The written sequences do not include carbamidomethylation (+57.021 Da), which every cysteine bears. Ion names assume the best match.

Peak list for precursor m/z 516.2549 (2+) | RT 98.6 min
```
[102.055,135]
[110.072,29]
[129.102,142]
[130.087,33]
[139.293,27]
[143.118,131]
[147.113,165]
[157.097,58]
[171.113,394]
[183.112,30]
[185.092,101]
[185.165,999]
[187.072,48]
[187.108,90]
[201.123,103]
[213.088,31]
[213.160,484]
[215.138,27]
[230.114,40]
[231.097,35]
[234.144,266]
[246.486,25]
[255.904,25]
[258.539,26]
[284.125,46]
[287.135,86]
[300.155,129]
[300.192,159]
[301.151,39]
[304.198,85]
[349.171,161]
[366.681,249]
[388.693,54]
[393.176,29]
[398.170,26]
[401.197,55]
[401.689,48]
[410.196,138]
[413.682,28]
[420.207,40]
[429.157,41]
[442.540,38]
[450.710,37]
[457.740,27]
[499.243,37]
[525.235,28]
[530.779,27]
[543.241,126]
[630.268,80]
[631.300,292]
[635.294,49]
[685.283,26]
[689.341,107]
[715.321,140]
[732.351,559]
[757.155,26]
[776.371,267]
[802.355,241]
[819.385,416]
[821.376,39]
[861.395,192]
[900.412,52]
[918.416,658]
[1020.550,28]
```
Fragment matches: 102.055 = imm(E); 129.102 = y1-H2O; 130.087 = y1-NH3; 143.118 = a2; 147.113 = y1; 171.113 = b2; 187.072 = GE internal; 213.088 = ET-H2O internal; 231.097 = ET internal; 234.144 = y2; 284.125 = PAD internal; 300.155 = b3; 349.171 = y3; 366.681 = y7²⁺; 401.197 = b4; 420.207 = y4; 450.710 = y9-H2O²⁺; 499.243 = y5-H2O; 631.300 = y6; 715.321 = y7-NH3; 732.351 = y7; 861.395 = y8; 900.412 = y9-H2O; 918.416 = y9
Proposed peptides:
1) LGETNPADSK: high
Mods: none; Monoisotopic mass: 1030.4931 Da; Precursor error: +2.1 ppm; Bond coverage: 8 of 9; Measured neutral mass: 1030.495 Da

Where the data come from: The sample was sourced from Homo sapiens. Recorded for this sample: extract: multidrug inhibitor bead kinase enrichment; method: 2 m monolithic silica-C18 column, Q Exactive. For these spectra the fragmentation method was HCD.